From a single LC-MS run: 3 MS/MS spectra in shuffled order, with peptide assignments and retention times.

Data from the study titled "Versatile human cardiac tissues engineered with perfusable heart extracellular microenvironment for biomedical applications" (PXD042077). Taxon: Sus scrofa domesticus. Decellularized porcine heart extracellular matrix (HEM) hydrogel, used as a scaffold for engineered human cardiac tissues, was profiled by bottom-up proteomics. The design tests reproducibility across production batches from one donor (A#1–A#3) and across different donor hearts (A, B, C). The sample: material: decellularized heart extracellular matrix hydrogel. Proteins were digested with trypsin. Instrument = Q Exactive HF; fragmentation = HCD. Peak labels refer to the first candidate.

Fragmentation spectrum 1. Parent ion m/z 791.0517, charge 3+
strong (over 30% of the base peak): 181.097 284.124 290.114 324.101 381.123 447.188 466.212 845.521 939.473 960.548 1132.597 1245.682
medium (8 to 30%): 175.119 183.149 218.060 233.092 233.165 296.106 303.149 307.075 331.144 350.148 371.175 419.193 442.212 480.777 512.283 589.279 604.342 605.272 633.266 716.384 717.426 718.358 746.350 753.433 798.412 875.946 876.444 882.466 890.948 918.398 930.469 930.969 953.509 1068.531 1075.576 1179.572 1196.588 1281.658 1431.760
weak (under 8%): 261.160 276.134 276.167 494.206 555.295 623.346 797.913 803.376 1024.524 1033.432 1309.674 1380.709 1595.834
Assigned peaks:
mz,ion
175.119,y1 +R
276.167,y2 +T
604.342,y5 +SQL
717.426,y6 +I
845.521,y7 +K
960.548,y8 +D
480.777,y8++
1075.576,y9 +N[Deamidated]
1132.597,y10 +G
1245.682,y11 +L
623.346,y11++
1431.760,y12 +W
716.384,y12++
797.913,y13++ +Y
890.948,y15++ +GE
939.473,y16++ +P
1024.524,y18++ +GI
324.101,b2 +YC[Carbamidomethyl]
381.123,b3 +G
494.206,b4 +I
930.469,y16-H2O++
930.969,y16-NH3++
296.106,a2
466.212,a4
218.060,internal-C[Carbamidomethyl]G
284.124,internal-PGE
331.144,internal-C[Carbamidomethyl]GI
350.148,internal-YW
447.188,internal-PGEY
633.266,internal-PGEYW
746.350,internal-PGEYWL
798.412,y13++ iso1
Plausible peptides:
- YC[Carbamidomethyl]GIPGEYWLGN[Deamidated]DKISQLTR [confident]
RT (min): 42.0

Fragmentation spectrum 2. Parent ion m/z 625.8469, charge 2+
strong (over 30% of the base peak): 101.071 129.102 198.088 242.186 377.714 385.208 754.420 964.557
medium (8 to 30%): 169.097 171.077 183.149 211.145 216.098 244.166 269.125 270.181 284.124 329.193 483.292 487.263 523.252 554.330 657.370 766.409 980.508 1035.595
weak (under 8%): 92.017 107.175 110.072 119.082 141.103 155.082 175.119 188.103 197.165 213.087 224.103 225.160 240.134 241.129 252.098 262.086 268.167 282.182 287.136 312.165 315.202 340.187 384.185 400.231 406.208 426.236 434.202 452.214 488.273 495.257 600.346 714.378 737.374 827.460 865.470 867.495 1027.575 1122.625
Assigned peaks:
mz,ion
175.119,y1 +R
329.193,y3 +PG
400.231,y4 +A
487.263,y5 +S
600.346,y6 +L
657.370,y7 +G
754.420,y8 +P
377.714,y8++
964.557,y10 +PL
1035.595,y11 +A
1122.625,y12 +S
216.098,b2 +[Carbamidomethyl]-AS
287.136,b3 +A
384.185,b4 +P
312.165,y3-NH3
198.088,b2-H2O
269.125,b3-H2O
101.071,a1
188.103,a2
141.103,internal-AP-CO
155.082,internal-PG
169.097,internal-AP
183.149,internal-PL-CO
211.145,internal-PL
268.167,internal-LPG
282.182,internal-APL
426.236,internal-PGLSA
Plausible peptides:
- [Carbamidomethyl]-ASAPLPGLSAPGR [probable]
RT (min): 34.9

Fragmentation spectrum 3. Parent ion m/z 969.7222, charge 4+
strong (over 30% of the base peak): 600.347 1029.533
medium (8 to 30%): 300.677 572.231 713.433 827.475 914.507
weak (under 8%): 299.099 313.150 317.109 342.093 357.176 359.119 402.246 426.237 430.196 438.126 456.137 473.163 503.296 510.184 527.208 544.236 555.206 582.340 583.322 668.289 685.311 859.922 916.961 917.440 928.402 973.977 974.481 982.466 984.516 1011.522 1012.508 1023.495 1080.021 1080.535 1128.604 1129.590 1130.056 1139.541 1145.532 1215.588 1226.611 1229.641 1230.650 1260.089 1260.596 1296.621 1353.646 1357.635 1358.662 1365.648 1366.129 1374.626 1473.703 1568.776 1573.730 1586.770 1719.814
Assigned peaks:
mz,ion
402.246,y3 +NLR
503.296,y4 +T
600.347,y5 +P
300.677,y5++
713.433,y6 +I
827.475,y7 +N
914.507,y8 +S
1029.533,y9 +N[Deamidated]
1128.604,y10 +V
1229.641,y11 +T
359.119,b3 +DNE
473.163,b4 +N
572.231,b5 +V
685.311,b6 +I
928.402,b8 +NE
1145.532,b19++
1374.626,b23++
582.340,y5-H2O
583.322,y5-NH3
1011.522,y9-H2O
1012.508,y9-NH3
342.093,b3-NH3
456.137,b4-NH3
555.206,b5-NH3
668.289,b6-NH3
1366.129,b23-NH3++
544.236,a5
299.099,internal-N[Deamidated]SN-H2O
313.150,internal-PTN
317.109,internal-N[Deamidated]SN
357.176,internal-INE
426.237,internal-NIPT
430.196,internal-N[Deamidated]SNI
1230.650,y11 iso1
Plausible peptides:
- DNENVINEFSSELEKHQLYIDETVN[Deamidated]SNIPTNLR [confident]
RT (min): 45.2